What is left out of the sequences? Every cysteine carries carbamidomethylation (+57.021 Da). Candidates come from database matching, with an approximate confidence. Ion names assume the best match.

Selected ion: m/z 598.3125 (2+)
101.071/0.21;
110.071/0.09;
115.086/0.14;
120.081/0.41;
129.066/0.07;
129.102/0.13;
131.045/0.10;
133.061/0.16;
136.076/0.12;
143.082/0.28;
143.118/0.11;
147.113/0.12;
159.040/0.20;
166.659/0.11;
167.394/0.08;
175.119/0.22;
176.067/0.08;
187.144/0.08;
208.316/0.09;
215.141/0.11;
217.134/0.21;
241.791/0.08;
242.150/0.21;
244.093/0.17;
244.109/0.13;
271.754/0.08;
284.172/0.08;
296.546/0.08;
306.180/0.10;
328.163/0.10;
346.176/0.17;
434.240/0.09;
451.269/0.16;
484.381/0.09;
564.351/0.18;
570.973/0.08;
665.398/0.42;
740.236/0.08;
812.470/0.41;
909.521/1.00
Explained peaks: 175.119: y1 +R | 451.269: y3 +LY | 564.351: y4 +I | 665.398: y5 +T | 812.470: y6 +F | 909.521: y7 +P | 159.040: b1 +(carb)-D | 434.240: y3-NH3 | 131.045: a1 | 187.144: int. TI-CO | 215.141: int. TI | 328.163: int. PFT-H2O | 346.176: int. PFT | 101.071: immonium Q | 120.081: immonium F | 136.076: immonium Y
First choice: (carb)-DQPFTILYR - secure
Modifications: carbamylation on the N-terminus | Molecular formula: C55H82N14O16 | Matched intensity: 58% | Protein: Fibulin-5 (FBLN5, Q9UBX5) | Taxon: Homo sapiens | Observed mass: 1194.610 Da

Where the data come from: The biological source of the sample is Homo sapiens. Conditions of this sample: clinical group: histologically normal; time: adult; material: lung; extract: basic reversed-phase peptide fractionation; method: basic reversed-phase fractionation, LTQ Orbitrap Velos; fraction: 16. Protein digestion was performed with trypsin. Fragmentation by HCD.